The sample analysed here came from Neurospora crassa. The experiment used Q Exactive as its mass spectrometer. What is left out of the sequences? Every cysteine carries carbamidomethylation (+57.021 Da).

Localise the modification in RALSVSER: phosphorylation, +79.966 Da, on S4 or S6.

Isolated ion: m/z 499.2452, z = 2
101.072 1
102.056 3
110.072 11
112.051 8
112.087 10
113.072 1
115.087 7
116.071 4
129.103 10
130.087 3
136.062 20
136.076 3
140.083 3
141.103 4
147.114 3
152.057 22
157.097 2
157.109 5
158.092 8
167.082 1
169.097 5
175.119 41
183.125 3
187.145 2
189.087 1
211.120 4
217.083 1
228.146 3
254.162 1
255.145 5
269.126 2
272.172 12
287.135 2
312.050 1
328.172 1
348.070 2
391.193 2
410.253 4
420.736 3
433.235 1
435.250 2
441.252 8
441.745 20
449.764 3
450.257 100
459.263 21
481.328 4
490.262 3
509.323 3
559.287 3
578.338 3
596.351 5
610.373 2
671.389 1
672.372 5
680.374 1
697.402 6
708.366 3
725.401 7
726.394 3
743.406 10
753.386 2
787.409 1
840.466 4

ion(s): y3 at 391.193 and y4 at 490.262 | fits: S4 | does not fit: S6. The modification is placed on S4, which gives RALS[Phospho]VSER.

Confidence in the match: 99%
Ions assigned: {"175.119": "y1", "391.193": "y3", "490.262": "y4", "228.146": "b2", "157.109": "y1-18", "158.092": "y1-17", "287.135": "y2-17", "559.287": "y5-98", "672.372": "y6-98", "743.406": "y7-98", "211.120": "b2-17", "410.253": "b4-98", "509.323": "b5-98", "596.351": "b6-98", "725.401": "b7-98", "450.257": "precursor-98^2", "189.087": "int. SE-28", "217.083": "int. SE", "102.056": "immonium E", "112.087": "immonium R-17", "726.394": "b7-98 isotope"}